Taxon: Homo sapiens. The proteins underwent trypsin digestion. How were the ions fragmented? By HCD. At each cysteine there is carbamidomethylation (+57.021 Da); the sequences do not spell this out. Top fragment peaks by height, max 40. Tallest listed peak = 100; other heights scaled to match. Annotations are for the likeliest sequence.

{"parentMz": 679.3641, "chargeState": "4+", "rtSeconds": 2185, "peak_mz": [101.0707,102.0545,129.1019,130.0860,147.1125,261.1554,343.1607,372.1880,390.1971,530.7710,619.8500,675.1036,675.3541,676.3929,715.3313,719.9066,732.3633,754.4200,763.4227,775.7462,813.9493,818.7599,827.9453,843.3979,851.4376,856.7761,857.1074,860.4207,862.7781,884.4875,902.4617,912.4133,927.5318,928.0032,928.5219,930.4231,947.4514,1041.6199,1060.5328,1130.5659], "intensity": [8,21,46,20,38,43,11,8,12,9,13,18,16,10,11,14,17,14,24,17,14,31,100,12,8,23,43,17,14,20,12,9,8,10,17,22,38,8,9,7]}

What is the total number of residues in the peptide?
A total of 23 residues.

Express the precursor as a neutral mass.
Neutral mass: 2713.427 Da; formula: (m/z − 1.00728) × 4.

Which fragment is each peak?
147.1125,y1 +K
261.1554,y2 +N
390.1971,y3 +E
732.3633,y6 +ARD
860.4207,y7 +Q
947.4514,y8 +S
1060.5328,y9 +L
530.7710,y9(2+)
619.8500,b10(2+)
676.3929,b11(2+) +L
719.9066,b12(2+) +S
763.4227,b13(2+) +S
827.9453,b14(2+) +E
884.4875,b15(2+) +L
928.0032,b16(2+) +S
775.7462,b20(3+)
818.7599,b21(3+) +E
856.7761,b22(3+) +N
129.1019,y1-H2O
130.0860,y1-NH3
372.1880,y3-H2O
715.3313,y6-NH3
843.3979,y7-NH3
930.4231,y8-NH3
754.4200,b13-H2O(2+)
675.1036,precursor-NH3(4+)
101.0707,Imm-Q
102.0545,Imm-E
675.3541,precursor-NH3(4+) 13C
857.1074,b22(3+) 13C

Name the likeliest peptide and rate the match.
{"NERVQRQLLTLSSELSQARDENK": "near certain"}

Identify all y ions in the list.
y1, y2, y3, y6, y7, y8 and y9.

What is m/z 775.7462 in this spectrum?
m/z 775.7462: b20(3+), the first 20 residues (NERVQRQLLTLSSELSQARD), charge 3+.

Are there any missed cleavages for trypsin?
3, C-terminal to R3, R6 and R19.

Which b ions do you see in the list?
b10, b11, b12, b13, b14, b15, b16, b20, b21 and b22.